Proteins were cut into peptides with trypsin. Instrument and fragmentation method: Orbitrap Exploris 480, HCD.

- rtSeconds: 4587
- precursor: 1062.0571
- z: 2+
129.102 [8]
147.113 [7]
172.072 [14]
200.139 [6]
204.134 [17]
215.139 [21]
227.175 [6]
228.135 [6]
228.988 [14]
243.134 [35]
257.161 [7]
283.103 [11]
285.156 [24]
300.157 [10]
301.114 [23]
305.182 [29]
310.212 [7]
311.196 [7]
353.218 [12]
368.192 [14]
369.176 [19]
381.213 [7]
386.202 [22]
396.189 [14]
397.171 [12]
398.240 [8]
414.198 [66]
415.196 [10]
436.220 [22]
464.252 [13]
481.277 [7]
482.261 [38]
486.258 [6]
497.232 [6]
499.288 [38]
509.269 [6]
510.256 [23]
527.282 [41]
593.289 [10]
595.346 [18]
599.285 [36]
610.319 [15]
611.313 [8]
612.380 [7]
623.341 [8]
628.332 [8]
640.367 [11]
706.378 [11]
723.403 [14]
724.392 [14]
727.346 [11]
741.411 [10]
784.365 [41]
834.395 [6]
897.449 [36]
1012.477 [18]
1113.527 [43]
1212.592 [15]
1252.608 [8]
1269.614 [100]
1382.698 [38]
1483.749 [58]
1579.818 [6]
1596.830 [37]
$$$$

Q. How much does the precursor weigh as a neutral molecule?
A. Using (m/z − 1.00728) × 2, the mass is 2122.100 Da.

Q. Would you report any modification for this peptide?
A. No, none to report.

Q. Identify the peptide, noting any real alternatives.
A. LEGNILTLGVTDLGQYMTGK, very high

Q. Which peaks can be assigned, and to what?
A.
147.113 y1
204.134 y2
305.182 y3
436.220 y4
599.285 y5
727.346 y6
784.365 y7
897.449 y8
1012.477 y9
1113.527 y10
1212.592 y11
1269.614 y12
1382.698 y13
1483.749 y14
1596.830 y15
243.134 b2
300.157 b3
414.198 b4
527.282 b5
640.367 b6
741.411 b7
129.102 y1-H2O
396.189 b4-H2O
397.171 b4-NH3
509.269 b5-H2O
510.256 b5-NH3
623.341 b6-NH3
723.403 b7-H2O
724.392 b7-NH3
215.139 a2
386.202 a4
499.288 a5
172.072 int(GN)
200.139 int(NI-CO)
227.175 int(IL)
228.135 int(NI)
283.103 int(EGN-H2O)
285.156 int(GNI)
301.114 int(EGN)
398.240 int(GNIL)